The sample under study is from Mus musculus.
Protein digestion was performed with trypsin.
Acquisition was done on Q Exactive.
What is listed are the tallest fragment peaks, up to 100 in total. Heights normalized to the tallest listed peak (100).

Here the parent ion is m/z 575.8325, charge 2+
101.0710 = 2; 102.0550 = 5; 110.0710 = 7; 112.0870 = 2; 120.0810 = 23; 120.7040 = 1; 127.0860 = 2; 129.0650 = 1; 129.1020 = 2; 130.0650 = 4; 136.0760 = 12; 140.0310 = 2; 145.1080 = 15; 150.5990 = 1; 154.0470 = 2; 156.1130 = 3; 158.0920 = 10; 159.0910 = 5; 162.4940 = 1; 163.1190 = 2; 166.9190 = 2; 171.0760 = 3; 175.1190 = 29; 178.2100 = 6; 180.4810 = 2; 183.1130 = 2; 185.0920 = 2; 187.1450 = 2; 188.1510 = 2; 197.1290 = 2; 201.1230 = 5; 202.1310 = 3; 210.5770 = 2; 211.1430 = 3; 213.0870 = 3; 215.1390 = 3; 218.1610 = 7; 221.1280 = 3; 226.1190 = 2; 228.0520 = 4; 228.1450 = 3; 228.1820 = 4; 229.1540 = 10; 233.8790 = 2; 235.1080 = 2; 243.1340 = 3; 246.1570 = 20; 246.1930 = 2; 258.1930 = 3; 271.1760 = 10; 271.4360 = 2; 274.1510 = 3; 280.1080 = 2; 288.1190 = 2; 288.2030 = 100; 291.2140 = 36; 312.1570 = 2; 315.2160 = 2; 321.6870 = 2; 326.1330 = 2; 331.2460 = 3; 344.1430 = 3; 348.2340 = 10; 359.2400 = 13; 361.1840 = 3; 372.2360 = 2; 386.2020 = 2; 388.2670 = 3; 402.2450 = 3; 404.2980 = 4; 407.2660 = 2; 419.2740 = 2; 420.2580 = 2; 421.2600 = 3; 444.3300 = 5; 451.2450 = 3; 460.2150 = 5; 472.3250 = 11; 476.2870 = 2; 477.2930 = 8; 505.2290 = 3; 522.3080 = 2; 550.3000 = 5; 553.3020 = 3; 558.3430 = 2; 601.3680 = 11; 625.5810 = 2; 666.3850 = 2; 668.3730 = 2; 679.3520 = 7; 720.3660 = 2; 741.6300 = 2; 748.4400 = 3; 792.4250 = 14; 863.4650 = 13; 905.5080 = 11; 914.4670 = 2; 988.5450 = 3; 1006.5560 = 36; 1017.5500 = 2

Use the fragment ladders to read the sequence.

Precursor: m/z 575.8325; charge: 2+; neutral mass: 1149.650 Da.

With water plus a proton (19.018) as the starting point, the y ladder from the C-terminus reads:
y1 175.1190: +156.1012 = R
y2 288.2030: +113.0840 = L/I
y4 550.3000: +262.0970 = a mass that would fit D + F, or M + M
y6 792.4250: +242.1250 = a mass that would fit E + L/I
y7 905.5080: +113.0830 = L/I
Gap between the last y ion and the whole peptide (MH+): 245.15 = T with the terminal +144.10

From a start of one proton (1.007), the b ions read from the N-terminal end:
b1 246.1570: +245.1497 = T with the terminal +144.10
b2 359.2400: +113.0830 = L/I
b3 472.3250: +113.0850 = L/I
b4 601.3680: +129.0430 = E
b5 748.4400: +147.0720 = F
b6 863.4650: +115.0250 = D
Subtract the last b ion from the whole peptide (MH+, less water): 269.18 = a mass that would fit L/I + R

Spectrum assigned to [+144.1021]-TILEFDLR (calc. 1149.652 Da). The steps do not tell L from I, so the letters chosen there are not shown by the ladders.

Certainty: almost certain
Ions assigned:
imm E	102.0550
imm R-NH3	112.0870
imm F	120.0810
whole tag	145.1080
y1-NH3	158.0920
y1	175.1190
internal LE-CO	215.1390
a1	218.1610
internal LE	243.1340
b1	246.1570
y2-NH3	271.1760
y2	288.2030
a2	331.2460
b2	359.2400
y3-NH3	386.2020
a3	444.3300
b3	472.3250
internal LEFD	505.2290
y4	550.3000
b4	601.3680
b5	748.4400
y6	792.4250
b6	863.4650
y7	905.5080